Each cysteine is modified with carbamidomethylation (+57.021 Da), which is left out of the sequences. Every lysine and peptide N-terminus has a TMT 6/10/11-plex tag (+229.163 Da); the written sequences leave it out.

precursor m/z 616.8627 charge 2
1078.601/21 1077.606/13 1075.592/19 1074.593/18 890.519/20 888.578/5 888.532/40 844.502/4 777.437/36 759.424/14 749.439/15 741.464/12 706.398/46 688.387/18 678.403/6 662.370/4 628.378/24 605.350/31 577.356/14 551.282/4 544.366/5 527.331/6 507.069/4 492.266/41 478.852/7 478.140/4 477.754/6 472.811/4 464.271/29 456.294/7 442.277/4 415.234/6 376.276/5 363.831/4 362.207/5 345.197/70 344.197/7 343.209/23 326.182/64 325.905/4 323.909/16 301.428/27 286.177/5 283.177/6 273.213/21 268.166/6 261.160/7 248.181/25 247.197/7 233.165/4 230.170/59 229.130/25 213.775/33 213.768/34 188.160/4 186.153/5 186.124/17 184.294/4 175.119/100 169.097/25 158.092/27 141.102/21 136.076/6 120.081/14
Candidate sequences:
#1 DFITALPAR | 0.99
Calculated mass: 1231.7128 Da
Precursor mass error: -1.6 ppm
Explained intensity: 70%
Protein match: F-box/WD repeat-containing protein 1A (Btrc, Q3ULA2)
Organism: Mus musculus
Observed mass: 1231.711 Da
Residues the ladder does not order: P7-A8
Peak labels:
1078.601/21 [?] 1077.606/13 [?] 1075.592/19 [?] 1074.593/18 [?] 890.519/20 [b6+] 888.578/5 [?] 888.532/40 [y8+] 844.502/4 [?] 777.437/36 [b5+] 759.424/14 [b5-H2O+] 749.439/15 [a5+] 741.464/12 [y7+] 706.398/46 [b4+] 688.387/18 [b4-H2O+] 678.403/6 [a4+] 662.370/4 [?] 628.378/24 [y6+] 605.350/31 [b3+] 577.356/14 [a3+] 551.282/4 [?] 544.366/5 [?] 527.331/6 [y5+] 507.069/4 [?] 492.266/41 [b2+] 478.852/7 [?] 478.140/4 [?] 477.754/6 [?] 472.811/4 [?] 464.271/29 [a2+] 456.294/7 [y4+] 442.277/4 [?] 415.234/6 [?] 376.276/5 [?] 363.831/4 [?] 362.207/5 [internal FIT] 345.197/70 [b1+] 344.197/7 [internal FIT-H2O] 343.209/23 [y3+] 326.182/64 [y3-NH3+] 325.905/4 [?] 323.909/16 [?] 301.428/27 [?] 286.177/5 [internal ITA] 283.177/6 [?] 273.213/21 [?] 268.166/6 [internal ITA-H2O] 261.160/7 [internal FI] 248.181/25 [?] 247.197/7 [?] 233.165/4 [internal FI-CO] 230.170/59 [whole tag] 229.130/25 [y2-NH3+] 213.775/33 [?] 213.768/34 [?] 188.160/4 [?] 186.153/5 [?] 186.124/17 [?] 184.294/4 [?] 175.119/100 [y1+] 169.097/25 [internal PA] 158.092/27 [y1-NH3+] 141.102/21 [internal PA-CO] 136.076/6 [?] 120.081/14 [F immonium]

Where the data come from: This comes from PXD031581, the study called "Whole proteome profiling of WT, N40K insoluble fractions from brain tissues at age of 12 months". Taxon: Mus musculus. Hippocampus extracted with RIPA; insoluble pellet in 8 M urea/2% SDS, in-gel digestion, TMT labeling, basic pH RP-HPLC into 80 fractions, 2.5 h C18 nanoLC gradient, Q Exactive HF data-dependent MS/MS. Sample details: run type: fraction series; material: hippocampus; time: 12 months of age; extract: RIPA-insoluble fraction (8 M urea, 2% SDS); tmt mix: wild type and N40K transgenic; fraction: 15. The protease here was trypsin. Instrument = Q Exactive HF; fragmentation = HCD.